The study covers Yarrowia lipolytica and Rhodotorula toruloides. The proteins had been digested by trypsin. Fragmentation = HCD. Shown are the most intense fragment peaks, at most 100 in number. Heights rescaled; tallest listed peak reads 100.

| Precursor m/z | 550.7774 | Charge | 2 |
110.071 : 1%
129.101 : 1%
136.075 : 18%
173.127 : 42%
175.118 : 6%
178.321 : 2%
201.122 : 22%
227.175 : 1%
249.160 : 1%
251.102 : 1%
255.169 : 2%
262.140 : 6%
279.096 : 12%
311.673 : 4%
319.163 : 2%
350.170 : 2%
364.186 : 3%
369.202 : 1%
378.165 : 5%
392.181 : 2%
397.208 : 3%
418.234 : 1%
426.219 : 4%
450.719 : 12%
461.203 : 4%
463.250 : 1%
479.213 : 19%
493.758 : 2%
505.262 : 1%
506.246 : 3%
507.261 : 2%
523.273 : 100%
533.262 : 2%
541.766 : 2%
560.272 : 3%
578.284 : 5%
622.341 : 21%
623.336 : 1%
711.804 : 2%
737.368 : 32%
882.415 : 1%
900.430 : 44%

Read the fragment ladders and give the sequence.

Since the precursor at m/z 550.7774 has charge 2+, its neutral mass is 1099.540 Da.

y fragments, read from the C-terminus, starting with one water and one proton (19.018):
y1 175.118: +156.100 = R
y3 369.202: +194.084 = a gap that fits G + H (order open)
y4 426.219: +57.017 = G
y5 523.273: +97.054 = P
y6 622.341: +99.068 = V
y7 737.368: +115.027 = D
y8 900.430: +163.062 = Y
Gap from the last y ion to MH+: 200.12 = a gap that fits L/I + S, or T + V (order open)

From a start of one proton (1.007), the b ions read from the N-terminal end:
b2 201.122: +200.115 = a gap that fits L/I + S, or T + V (order open)
b3 364.186: +163.064 = Y
b4 479.213: +115.027 = D
b5 578.284: +99.071 = V

Result: [200.115 Da]YDVPG[194.084 Da]R, incomplete where a mass is shown.

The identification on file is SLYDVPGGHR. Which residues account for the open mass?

200.115 Da is SL, whose residues add up to 200.116.
194.084 Da is GH, whose residues add up to 194.080.
The whole peptide comes to 1099.541 Da, against 1099.540 measured.

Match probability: 99%
Matched peaks: immonium H 110.071 | immonium Y 136.075 | a2 173.127 | y1 175.118 | b2 201.122 | int(YD-CO) 251.102 | y5++ 262.140 | int(YD) 279.096 | y6++ 311.673 | b3 364.186 | y3 369.202 | int(YDV) 378.165 | int(LYD) 392.181 | y4 426.219 | y8++ 450.719 | b4-H2O 461.203 | b4 479.213 | y5-NH3 506.246 | y9++ 507.261 | y5 523.273 | p-H2O++ 541.766 | b5-H2O 560.272 | b5 578.284 | y6 622.341 | y7 737.368 | y8-H2O 882.415 | y8 900.430